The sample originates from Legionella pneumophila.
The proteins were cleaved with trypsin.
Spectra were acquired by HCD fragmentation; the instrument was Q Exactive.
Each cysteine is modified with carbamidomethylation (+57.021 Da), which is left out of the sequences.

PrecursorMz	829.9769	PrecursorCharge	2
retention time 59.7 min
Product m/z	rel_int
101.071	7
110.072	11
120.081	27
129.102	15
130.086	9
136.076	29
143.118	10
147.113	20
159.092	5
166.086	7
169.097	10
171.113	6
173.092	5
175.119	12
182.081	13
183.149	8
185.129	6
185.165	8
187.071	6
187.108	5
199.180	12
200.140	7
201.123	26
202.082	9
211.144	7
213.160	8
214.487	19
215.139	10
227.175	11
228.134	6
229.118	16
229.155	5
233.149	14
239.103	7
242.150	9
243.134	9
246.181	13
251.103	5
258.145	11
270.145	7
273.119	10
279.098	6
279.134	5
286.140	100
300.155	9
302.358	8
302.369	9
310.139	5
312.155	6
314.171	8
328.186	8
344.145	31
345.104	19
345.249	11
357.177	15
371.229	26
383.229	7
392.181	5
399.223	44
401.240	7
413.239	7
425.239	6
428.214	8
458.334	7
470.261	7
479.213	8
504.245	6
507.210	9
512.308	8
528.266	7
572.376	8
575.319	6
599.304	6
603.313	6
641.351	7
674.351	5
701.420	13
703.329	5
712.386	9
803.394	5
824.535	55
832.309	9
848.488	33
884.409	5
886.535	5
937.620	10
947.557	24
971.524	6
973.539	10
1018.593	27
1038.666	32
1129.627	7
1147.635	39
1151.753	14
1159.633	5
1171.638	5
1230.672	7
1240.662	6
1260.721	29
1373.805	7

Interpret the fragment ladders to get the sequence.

The uncharged mass of the precursor at m/z 829.9769 (2+) is 1657.939 Da.

y ladder from the C-terminus, baseline water + proton = 19.018:
y1 147.113: +128.095 = K
y2 246.181: +99.068 = V
y3 345.249: +99.068 = V
y4 458.334: +113.085 = L/I
y5 572.376: +114.042 = N
y6 701.420: +129.044 = E
y7 848.488: +147.068 = F
y8 947.557: +99.069 = V
y9 1018.593: +71.036 = A
y10 1147.635: +129.042 = E
y11 1260.721: +113.086 = L/I
y12 1373.805: +113.084 = L/I
Going from the last y ion to the whole peptide (MH+): 285.14 = possibly E + R, or V + W (order not shown)

The b series goes from the N-terminus, and its starting value is a proton (1.007):
b(n) 187.071: +186.064 = possibly W, or A + D, or E + G (order not shown)
b(n) 286.140: +99.069 = V
b(n) 399.223: +113.083 = L/I
b(n) 512.308: +113.085 = L/I
b(n) 641.351: +129.043 = E
b(n) 712.386: +71.035 = A

That gives [186.064]VLLEAVFENLVVK; these steps do not settle the rest. L is written for L/I.

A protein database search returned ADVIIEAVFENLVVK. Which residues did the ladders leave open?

- AD: calculated 186.064, observed 186.064
The peptide's calculated mass is 1657.929 Da.

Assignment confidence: 90%
Fragment annotation: 147.113 y1; 246.181 y2; 345.249 y3; 458.334 y4; 572.376 y5; 701.420 y6; 848.488 y7; 947.557 y8; 1018.593 y9; 1147.635 y10; 1260.721 y11; 1373.805 y12; 187.071 b2; 286.140 b3; 399.223 b4; 512.308 b5; 641.351 b6; 712.386 b7; 129.102 y1-H2O; 130.086 y1-NH3; 229.155 y2-NH3; 1129.627 y10-H2O; 258.145 a3; 371.229 a4; 300.155 internal EAV; 314.171 internal IEA; 328.186 internal DVI; 357.177 internal ENL; 413.239 internal IEAV; 504.245 internal FENL; 120.081 imm F